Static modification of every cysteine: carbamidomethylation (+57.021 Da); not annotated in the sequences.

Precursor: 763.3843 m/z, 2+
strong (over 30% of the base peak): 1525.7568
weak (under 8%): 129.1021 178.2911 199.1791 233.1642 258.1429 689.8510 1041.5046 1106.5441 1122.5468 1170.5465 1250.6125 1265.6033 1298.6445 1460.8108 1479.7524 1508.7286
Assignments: b9 1122.5468; b10 +Q 1250.6125; y1-H2O 129.1021; y2-H2O 258.1429; prec 1525.7568
Leading candidate: KFKEMEDTIQEK (0.60)
Measured neutral mass: 1524.754 Da

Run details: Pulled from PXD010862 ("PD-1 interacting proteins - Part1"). Taxonomy: Mus musculus. Sample details: material: CD4+ effector T cells; extract: Strep-Tactin affinity purification of PD-1 complexes. Proteolysis: trypsin. Spectrometer: Orbitrap Fusion Lumos. The software merged each recognised isotope cluster into one peak at charge 1.